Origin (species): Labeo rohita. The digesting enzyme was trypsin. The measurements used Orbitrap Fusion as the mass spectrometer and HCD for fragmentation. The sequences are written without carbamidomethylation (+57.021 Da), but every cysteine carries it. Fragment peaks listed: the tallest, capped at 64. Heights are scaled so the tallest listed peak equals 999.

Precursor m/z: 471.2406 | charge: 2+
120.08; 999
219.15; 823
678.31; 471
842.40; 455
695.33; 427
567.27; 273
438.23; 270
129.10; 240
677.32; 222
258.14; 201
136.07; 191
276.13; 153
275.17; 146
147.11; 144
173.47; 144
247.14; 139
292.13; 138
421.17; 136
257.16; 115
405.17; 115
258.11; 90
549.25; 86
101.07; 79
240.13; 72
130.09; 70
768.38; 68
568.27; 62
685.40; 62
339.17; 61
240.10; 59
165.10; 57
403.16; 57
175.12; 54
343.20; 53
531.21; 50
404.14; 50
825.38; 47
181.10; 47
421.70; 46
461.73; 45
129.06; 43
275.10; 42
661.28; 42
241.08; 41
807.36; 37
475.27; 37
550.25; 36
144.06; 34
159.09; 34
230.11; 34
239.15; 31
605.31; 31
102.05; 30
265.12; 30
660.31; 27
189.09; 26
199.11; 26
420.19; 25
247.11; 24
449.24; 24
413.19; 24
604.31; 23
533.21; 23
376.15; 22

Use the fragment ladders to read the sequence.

Neutral mass 940.467 Da (precursor m/z 471.2406, 2+).

Reading the y ions from the C-terminus, with water plus a proton (19.018) as the start:
y1 147.11: +128.09 = K
y2 275.17: +128.06 = Q
y3 438.23: +163.06 = Y
y4 567.27: +129.04 = E
y5 695.33: +128.06 = Q
y6 842.40: +147.07 = F
The whole peptide (MH+) lies 99.07 above the last y ion, matching V

Calculated mass 940.465 Da; matched peptide VFQEYQK.

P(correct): 99%
Assignments: immonium F = 120.08, a2 = 219.15, y5-NH3 = 678.31, y6 = 842.40, y5 = 695.33, y4 = 567.27, y3 = 438.23, y1-H2O = 129.10, y5-H2O = 677.32, y2-NH3 = 258.14, immonium Y = 136.07, FQ internal = 276.13, y2 = 275.17, y1 = 147.11, b2 = 247.14, YQ internal = 292.13, QEY internal = 421.17, y2-H2O = 257.16, FQE internal = 405.17, QE internal = 258.11, immonium Q = 101.07, y1-NH3 = 130.09, y5-H2O++ = 339.17, QE-H2O internal = 240.10, QEY-H2O internal = 403.16, y6-NH3 = 825.38, y6++ = 421.70, y4-NH3 = 550.25, QE-CO internal = 230.11, immonium E = 102.05, y6-NH3++ = 413.19